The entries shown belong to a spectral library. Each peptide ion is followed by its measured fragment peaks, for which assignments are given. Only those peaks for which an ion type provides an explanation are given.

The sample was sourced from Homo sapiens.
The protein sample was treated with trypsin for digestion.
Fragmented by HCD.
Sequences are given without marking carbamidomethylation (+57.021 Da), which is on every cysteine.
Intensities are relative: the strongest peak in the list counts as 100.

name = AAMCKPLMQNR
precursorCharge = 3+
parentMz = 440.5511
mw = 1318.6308
         m/z         相対強度           帰属
     101.072            8       imm. Q
     104.053           27       imm. M
     115.087           40           a2
     143.082           25           b2
     175.119           45           y1
     417.221            8           y3
     443.752           16         y7^2
     523.766            9         y8^2
     524.268           11     y8^2 13C
     548.263           15           y4
     589.286           10         y9^2
     758.399          100           y6
     886.493           10           y7
Confidence in the match: 99%

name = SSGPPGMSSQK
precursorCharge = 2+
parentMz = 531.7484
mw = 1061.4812
         m/z         相対強度           帰属
     101.072            2       imm. Q
     127.087           36 GP-CO internal
     129.103            9       y1-H2O
     130.087            4       y1-NH3
     147.077           17           a2
     147.113            8           y1
     155.082           37  GP internal
     157.061            8       b2-H2O
     175.072            9           b2
     214.083           14       b3-H2O
     232.093            3           b3
     252.135            5 GPP internal
     362.205            5           y3
     367.679           14         y7^2
     416.206           78         y8^2
     444.716            8         y9^2
     449.240            6           y4
     580.277            4           y5
     637.298           18           y6
     716.342            4       y7-H2O
     717.326            2       y7-NH3
     734.351          100           y7
     831.406           18           y8
     888.426           18           y9
Confidence in the match: 99%

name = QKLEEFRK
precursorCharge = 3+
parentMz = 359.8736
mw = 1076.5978
         m/z         相対強度           帰属
     101.072            9           a1
     102.056           25       imm. E
     120.081           19       imm. F
     129.103           66       y1-H2O
     130.087           12       y1-NH3
     147.113           16           y1
     225.645           36         y3^2
     239.151            9       b2-H2O
     240.134           30       b2-NH3
     281.161           27     y4-H2O^2
     303.215           10           y2
     345.683           16     y5-H2O^2
     353.219           18       b3-NH3
     353.870           80 precursor-H2O^3
     354.199          100 precursor-NH3^3
     354.688            9         y5^2
     411.230           30         y6^2
     450.283           35           y3
     466.255            9         b7^2
     579.326           31           y4
     708.368           15           y5
Confidence in the match: 99%